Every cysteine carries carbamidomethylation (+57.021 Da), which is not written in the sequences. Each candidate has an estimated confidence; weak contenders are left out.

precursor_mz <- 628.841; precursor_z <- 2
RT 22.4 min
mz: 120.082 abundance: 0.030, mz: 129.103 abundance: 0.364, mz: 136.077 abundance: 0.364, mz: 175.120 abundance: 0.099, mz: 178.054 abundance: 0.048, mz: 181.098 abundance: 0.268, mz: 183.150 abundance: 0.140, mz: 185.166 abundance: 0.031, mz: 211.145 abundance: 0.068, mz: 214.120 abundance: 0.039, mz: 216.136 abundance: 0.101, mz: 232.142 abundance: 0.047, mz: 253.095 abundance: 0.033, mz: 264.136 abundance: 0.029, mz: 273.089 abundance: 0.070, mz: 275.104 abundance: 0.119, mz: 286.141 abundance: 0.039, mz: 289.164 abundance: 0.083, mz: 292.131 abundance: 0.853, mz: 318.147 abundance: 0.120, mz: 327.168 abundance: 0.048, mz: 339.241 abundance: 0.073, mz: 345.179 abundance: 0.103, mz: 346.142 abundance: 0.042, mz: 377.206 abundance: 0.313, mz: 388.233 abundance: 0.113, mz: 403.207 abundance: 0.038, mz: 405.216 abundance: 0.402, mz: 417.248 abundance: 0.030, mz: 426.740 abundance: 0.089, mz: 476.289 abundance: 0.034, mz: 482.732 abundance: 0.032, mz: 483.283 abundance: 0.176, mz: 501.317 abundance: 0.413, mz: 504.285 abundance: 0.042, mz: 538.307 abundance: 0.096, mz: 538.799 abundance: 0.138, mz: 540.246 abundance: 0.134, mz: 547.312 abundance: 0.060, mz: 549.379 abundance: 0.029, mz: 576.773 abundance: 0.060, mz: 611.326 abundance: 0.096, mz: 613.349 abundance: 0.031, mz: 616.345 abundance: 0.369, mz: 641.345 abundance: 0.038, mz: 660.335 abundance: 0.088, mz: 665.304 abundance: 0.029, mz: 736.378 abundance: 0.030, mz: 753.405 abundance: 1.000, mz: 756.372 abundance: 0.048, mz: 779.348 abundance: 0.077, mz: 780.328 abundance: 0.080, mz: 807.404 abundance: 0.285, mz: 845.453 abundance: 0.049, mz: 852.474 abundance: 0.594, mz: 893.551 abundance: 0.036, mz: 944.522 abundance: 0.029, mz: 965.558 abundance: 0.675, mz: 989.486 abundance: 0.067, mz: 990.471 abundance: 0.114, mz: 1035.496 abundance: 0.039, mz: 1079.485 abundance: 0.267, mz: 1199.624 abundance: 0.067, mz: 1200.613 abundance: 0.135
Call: YQLVHDLGVGR
Reliability: 99%
Theoretical neutral mass: 1255.6673 Da
Matched intensity: 65%
Cleavages seen: 9 of 10
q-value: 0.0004
Residues whose order the peaks leave open: G8-V9
Annotation:
  136.077 Imm-Y
  175.120 y1
  214.120 internal GVG
  232.142 y2
  253.095 internal HD
  264.136 a2
  275.104 b2-NH3
  286.141 internal DLG
  292.131 b2
  377.206 y7 2+
  388.233 y4
  405.216 b3
  426.740 y8 2+
  476.289 a4
  483.283 y9 2+
  501.317 y5
  504.285 b4
  538.307 y10-H2O 2+
  538.799 y10-NH3 2+
  547.312 y10 2+
  613.349 a5
  616.345 y6
  641.345 b5
  736.378 y7-NH3
  753.405 y7
  756.372 b6
  852.474 y8
  965.558 y9

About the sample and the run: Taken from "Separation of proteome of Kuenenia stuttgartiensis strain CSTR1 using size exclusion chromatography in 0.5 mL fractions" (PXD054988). Biological source: Candidatus Kuenenia stuttgartensis. Recorded for this sample: run type: fraction series; strain: CSTR1; material: cell extract; extract: size exclusion fraction F18 (0.5 mL); fraction: F18. Proteolysis was carried out with trypsin. Instrument: Orbitrap Fusion; fragmentation: HCD.